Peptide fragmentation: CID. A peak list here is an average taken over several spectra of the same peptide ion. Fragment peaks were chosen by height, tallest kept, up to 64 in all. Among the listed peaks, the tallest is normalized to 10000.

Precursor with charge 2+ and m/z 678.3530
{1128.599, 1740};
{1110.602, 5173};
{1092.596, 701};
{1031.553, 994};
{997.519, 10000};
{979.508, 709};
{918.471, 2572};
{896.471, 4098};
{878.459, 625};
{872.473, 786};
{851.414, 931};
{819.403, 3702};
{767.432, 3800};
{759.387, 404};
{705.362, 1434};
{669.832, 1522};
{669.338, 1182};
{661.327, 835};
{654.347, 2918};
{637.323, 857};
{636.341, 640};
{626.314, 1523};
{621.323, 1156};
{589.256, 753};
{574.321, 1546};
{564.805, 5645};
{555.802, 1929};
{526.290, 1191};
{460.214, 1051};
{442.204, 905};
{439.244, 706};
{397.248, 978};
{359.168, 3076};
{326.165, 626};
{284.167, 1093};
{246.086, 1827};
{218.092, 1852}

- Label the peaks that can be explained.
  284.167 [y2 +HK], 397.248 [y3 +L], 526.290 [y4 +E], 654.347 [y5 +Q], 767.432 [y6 +L], 896.471 [y7 +E], 997.519 [y8 +T], 1110.602 [y9 +L], 555.802 [y9++], 621.323 [y10++ +M], 246.086 [b2 +NM], 359.168 [b3 +L], 460.214 [b4 +T], 589.256 [b5 +E], 636.341 [y5-H2O], 637.323 [y5-NH3], 878.459 [y7-H2O], 979.508 [y8-H2O], 1092.596 [y9-H2O], 442.204 [b4-H2O], 218.092 [a2], 669.338 [precursor-H2O++], 669.832 [precursor-NH3++]

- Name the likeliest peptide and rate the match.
  1. NMLTELQELHK [99%]

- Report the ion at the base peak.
  m/z 997.519 is y8: the last 8 residues (TELQELHK), charge 1+.

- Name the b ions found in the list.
  b2, b3, b4 and b5.

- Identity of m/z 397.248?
  For m/z 397.248, the assignment is y3: the last 3 residues (LHK), charge 1+.